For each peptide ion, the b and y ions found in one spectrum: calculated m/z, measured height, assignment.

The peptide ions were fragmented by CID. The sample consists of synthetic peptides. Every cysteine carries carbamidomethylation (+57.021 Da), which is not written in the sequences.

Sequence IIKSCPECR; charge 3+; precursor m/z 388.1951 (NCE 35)
168.078	1	y2(2+)
175.119	1	y1
178.139	1	b3(2+)
227.175	9	b2
281.126	12	y4(2+)
301.670	3	b5(2+)
335.150	6	y2
350.197	1	b6(2+)
355.270	1	b3
361.141	1	y5(2+)
404.657	1	y6(2+)
414.718	2	b7(2+)
442.302	1	b4
464.192	2	y3
468.705	100	y7(2+)
494.733	1	b8(2+)
525.247	70	y8(2+)
561.245	7	y4
602.333	4	b5
721.276	1	y5
808.308	2	y6
828.428	1	b7

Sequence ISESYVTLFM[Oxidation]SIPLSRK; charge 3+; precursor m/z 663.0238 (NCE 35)
201.123	5	b2
252.169	1	y4(2+)
300.695	2	y5(2+)
303.214	1	y2
330.166	2	b3
357.237	1	y6(2+)
390.246	1	y3
400.753	1	y7(2+)
417.198	4	b4
474.271	3	y8(2+)
503.330	1	y4
547.805	12	y9(2+)
580.261	6	b5
600.383	13	y5
604.347	7	y10(2+)
654.871	34	y11(2+)
679.330	2	b6
713.467	1	y6
780.377	1	b7
800.499	1	y7
829.453	100	y14(2+)
920.979	2	b16(2+)
947.534	1	y8
1040.530	1	b9
1094.603	1	y9
1187.565	1	b10
1274.597	1	b11
1308.734	1	y11
1387.681	1	b12

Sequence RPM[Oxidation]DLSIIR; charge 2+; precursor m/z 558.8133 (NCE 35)
175.119	18	y1
254.161	3	b2
288.203	3	y2
301.205	1	y5(2+)
315.157	1	b5(2+)
401.197	4	b3
401.287	4	y3
415.215	3	b7(2+)
432.236	1	y7(2+)
480.763	9	y8(2+)
488.319	4	y4
516.224	73	b4
601.403	100	y5
629.308	4	b5
716.340	9	b6
716.430	9	y6
829.424	20	b7
863.466	2	y7
942.508	34	b8
960.518	12	y8